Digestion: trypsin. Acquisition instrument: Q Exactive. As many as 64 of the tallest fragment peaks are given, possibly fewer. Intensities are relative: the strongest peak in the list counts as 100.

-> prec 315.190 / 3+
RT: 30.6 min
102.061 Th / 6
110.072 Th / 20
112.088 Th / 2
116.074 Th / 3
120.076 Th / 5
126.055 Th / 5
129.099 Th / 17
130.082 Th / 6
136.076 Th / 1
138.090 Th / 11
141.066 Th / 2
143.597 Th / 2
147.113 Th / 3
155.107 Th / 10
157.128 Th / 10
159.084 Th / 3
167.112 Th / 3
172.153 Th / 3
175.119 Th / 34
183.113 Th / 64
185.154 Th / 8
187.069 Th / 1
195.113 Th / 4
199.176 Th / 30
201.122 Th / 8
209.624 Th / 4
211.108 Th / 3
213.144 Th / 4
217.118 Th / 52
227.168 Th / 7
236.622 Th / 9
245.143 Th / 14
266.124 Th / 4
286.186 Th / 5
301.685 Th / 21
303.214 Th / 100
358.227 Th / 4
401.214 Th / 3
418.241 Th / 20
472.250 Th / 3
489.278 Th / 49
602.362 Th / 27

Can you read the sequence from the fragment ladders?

A neutral mass of 942.548 Da follows from the precursor at m/z 315.190 with charge 3+.

y ions: C-terminus first, starting mass water plus a proton (19.018):
y1 175.119: +156.101 = R
y2 303.214: +128.095 = K
y3 418.241: +115.027 = D
y4 489.278: +71.037 = A
y5 602.362: +113.084 = L/I
From the final y ion to the full peptide (MH+): 341.19 = residues not identified by this step

Sequence with mass gaps: [gap 341.19]LADKR. L stands for leucine or isoleucine, which have the same mass.

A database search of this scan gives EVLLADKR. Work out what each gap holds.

The gap of 341.19 is EVL, calculated 341.195.
The peptide's calculated mass is 942.550 Da.

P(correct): 0.99
Peak identities: 175.119 y1, 303.214 y2, 418.241 y3, 209.624 y3^2+, 489.278 y4, 245.143 y4^2+, 602.362 y5, 301.685 y5^2+, 358.227 y6^2+, 286.186 y2-NH3, 143.597 y2-NH3^2+, 401.214 y3-NH3, 472.250 y4-NH3, 211.108 b2-H2O, 201.122 a2, 112.088 R-NH3 immonium